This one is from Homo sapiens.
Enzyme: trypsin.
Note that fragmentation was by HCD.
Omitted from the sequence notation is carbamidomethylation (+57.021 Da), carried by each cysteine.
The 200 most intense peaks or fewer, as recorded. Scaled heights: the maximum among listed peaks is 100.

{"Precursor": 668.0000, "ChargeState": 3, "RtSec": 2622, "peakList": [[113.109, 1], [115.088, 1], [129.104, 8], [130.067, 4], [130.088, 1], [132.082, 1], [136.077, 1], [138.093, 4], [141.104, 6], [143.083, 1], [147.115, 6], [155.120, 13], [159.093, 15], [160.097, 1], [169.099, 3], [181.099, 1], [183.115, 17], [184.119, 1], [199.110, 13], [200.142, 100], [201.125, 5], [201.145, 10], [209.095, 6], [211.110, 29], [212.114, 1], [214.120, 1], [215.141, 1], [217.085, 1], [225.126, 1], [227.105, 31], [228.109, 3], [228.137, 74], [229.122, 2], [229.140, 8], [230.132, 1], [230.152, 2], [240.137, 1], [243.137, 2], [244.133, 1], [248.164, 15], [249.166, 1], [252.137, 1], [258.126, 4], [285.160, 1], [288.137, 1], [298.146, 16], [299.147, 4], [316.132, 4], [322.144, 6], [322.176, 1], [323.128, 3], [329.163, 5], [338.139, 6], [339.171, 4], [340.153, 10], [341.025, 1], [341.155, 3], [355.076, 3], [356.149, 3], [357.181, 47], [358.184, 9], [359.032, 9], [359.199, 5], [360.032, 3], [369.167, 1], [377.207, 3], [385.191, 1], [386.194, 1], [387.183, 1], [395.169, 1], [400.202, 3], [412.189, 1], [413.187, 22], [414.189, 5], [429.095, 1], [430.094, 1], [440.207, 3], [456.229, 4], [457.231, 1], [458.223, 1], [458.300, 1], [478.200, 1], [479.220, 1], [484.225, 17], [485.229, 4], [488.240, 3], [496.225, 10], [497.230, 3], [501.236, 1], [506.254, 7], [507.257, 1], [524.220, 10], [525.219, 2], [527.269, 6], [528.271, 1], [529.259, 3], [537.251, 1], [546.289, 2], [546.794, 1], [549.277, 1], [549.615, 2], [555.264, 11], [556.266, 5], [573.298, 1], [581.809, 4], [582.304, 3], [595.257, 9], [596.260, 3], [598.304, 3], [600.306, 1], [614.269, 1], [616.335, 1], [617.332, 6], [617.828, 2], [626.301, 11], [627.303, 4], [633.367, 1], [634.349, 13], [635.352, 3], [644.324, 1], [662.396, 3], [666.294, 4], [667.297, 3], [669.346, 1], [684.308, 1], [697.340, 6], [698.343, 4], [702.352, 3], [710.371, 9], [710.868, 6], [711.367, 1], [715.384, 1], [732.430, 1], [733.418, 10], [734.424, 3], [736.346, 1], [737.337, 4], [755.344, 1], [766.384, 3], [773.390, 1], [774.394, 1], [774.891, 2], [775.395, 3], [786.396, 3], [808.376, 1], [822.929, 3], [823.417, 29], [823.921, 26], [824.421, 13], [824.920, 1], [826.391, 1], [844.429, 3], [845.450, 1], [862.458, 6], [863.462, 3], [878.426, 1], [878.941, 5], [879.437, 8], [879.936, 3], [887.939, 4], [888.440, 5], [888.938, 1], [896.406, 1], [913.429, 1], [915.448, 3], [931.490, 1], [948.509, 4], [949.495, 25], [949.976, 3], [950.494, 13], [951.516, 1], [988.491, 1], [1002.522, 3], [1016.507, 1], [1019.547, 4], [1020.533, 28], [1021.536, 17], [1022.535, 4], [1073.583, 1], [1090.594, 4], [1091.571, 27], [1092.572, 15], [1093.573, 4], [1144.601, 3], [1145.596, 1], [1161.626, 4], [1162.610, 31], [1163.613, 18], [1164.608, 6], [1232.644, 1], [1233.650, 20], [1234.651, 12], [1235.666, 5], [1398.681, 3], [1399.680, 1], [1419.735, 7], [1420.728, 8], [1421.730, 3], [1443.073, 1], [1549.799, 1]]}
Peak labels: y(1) at 147.115, y(2) at 248.164, y(3) at 377.207, y(4) at 506.254, y(5) at 634.349, y(6) at 733.418, y(7) at 862.458, y(8) at 949.495, y(9) at 1020.533, y(10) at 1091.571, y(10)++ at 546.289, y(11) at 1162.610, y(11)++ at 581.809, y(12) at 1233.650, y(12)++ at 617.332, y(13) at 1419.735, y(13)++ at 710.371, y(14)++ at 774.891, y(15)++ at 823.417, y(15)+++ at 549.277, y(16)++ at 887.939, b(2) at 228.137, b(3) at 357.181, y(1)-H2O at 129.104, y(1)-NH3 at 130.088, y(2)-H2O at 230.152, y(3)-H2O at 359.199, y(4)-H2O at 488.240, y(5)-H2O at 616.335, y(8)-H2O at 931.490, y(9)-H2O at 1002.522, y(11)-H2O at 1144.601, y(11)-NH3++ at 573.298, y(14)-NH3++ at 766.384, y(16)-H2O++ at 878.941, b(2)-NH3 at 211.110, b(3)-H2O at 339.171, b(3)-NH3 at 340.153, a(2) at 200.142, int. AA-CO at 115.088, int. AA at 143.083, int. EP-CO at 199.110, int. EV-CO at 201.125, int. EP-H2O at 209.095, int. AAA at 214.120, int. LE-CO at 215.141, int. SE at 217.085, int. LE-H2O at 225.126, int. EP at 227.105, int. EV at 229.122, int. WA-CO at 230.132, int. LE at 243.137, int. WA at 258.126, int. AAAA at 285.160, int. EW-CO at 288.137, int. EW at 316.132, int. WAA at 329.163, int. EPE-H2O at 338.139, int. EPE at 356.149, int. WAAA at 400.202, int. PEW at 413.187, int. PEWA at 484.225, int. PEWAA at 555.264, int. PEWAAA at 626.301, imm(W) at 159.093, imm(W) 13C at 160.097, a(2) 13C at 201.145, b(2)-NH3 13C at 212.114, int. EP 13C at 228.109, b(2) 13C at 229.140, y(2) 13C at 249.166, b(3)-NH3 13C at 341.155, b(3) 13C at 358.184, int. PEW 13C at 414.189, int. PEWA 13C at 485.229, y(4) 13C at 507.257, y(10)++ 13C at 546.794, y(15)+++ 13C at 549.615, int. PEWAA 13C at 556.266, int. PEWAAA 13C at 627.303, y(5) 13C at 635.352, y(13)++ 13C at 710.868, y(13)++ 13C2 at 711.367, y(6) 13C at 734.424, y(14)++ 13C at 775.395, y(15)++ 13C at 823.921, y(15)++ 13C2 at 824.421, y(15)++ 13C3 at 824.920, y(7) 13C at 863.462, y(16)-H2O++ 13C at 879.437, y(16)-H2O++ 13C2 at 879.936, y(16)++ 13C at 888.440, y(16)++ 13C2 at 888.938, y(8) 13C at 950.494, y(9) 13C at 1021.536, y(9) 13C2 at 1022.535, y(10) 13C at 1092.572, y(10) 13C2 at 1093.573, y(11)-H2O 13C at 1145.596, y(11) 13C at 1163.613, y(11) 13C2 at 1164.608, y(12) 13C at 1234.651, y(13) 13C at 1420.728, y(13) 13C2 at 1421.730
Sequence: NLEPEWAAAASEVKEQ[Deamidated]TK, 0.99
PTMs: deamidation on Q16
Calculated monoisotopic mass: 2000.9691 Da
Mass error: +4.5 ppm
From protein: Protein disulfide-isomerase A6 (PDIA6, Q15084)
Position in protein: 195-212
Protein's organism: Homo sapiens
Stretches of unproven order: N1-L2